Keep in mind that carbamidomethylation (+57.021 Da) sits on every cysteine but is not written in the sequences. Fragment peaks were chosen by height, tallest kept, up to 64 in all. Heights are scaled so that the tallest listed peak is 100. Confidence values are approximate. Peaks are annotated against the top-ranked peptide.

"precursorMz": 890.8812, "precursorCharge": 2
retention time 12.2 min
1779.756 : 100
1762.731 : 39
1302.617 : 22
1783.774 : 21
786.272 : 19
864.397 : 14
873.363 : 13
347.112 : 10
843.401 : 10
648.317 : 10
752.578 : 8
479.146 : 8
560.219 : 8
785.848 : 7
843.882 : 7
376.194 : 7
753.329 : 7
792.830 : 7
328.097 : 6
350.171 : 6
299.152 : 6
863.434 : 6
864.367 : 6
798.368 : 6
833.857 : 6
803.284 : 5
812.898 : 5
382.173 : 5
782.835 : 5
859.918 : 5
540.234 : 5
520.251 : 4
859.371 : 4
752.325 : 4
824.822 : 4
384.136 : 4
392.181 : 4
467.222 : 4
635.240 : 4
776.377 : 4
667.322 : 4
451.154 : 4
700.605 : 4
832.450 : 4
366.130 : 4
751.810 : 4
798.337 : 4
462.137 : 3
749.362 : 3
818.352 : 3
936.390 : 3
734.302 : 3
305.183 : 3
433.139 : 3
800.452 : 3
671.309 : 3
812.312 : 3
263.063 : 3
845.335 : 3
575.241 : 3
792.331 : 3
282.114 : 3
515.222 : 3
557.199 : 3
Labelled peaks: y3 +SAK 305.183, y6 +DLD 648.317, y7 +T 749.362, y8 +D 864.397, y12 1302.617, y14++ +M(+15.99)D 782.835, b4 479.146, b7-H2O 786.272
First choice: ESM(+15.99)DPNNLDTDLDSAK
How sure: fairly high, 90%
Other contenders: none
Monoisotopic mass: 1779.7469 Da
Intensity explained: 17%
Protein: ER-retained PMA1-suppressing protein 1 (EPS1, P40557)
Protein positions: 140-155
Observed mass: 1779.748 Da

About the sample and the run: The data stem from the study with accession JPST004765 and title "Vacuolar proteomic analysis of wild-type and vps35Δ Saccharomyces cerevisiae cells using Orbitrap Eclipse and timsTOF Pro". Organism: Saccharomyces cerevisiae. Label-free proteomics of vacuoles isolated from wild-type and vps35Δ (retromer-deficient) Saccharomyces cerevisiae BY4741 cells harvested at stationary phase. The aim is to identify retromer cargoes that accumulate on vacuoles when retromer fails and that promote vacuolar membrane curvature linked to lipid droplet degradation. Experimental condition: strain: BY4741; material: isolated vacuoles; genotype: wild type; time: stationary phase. Proteolysis: trypsin.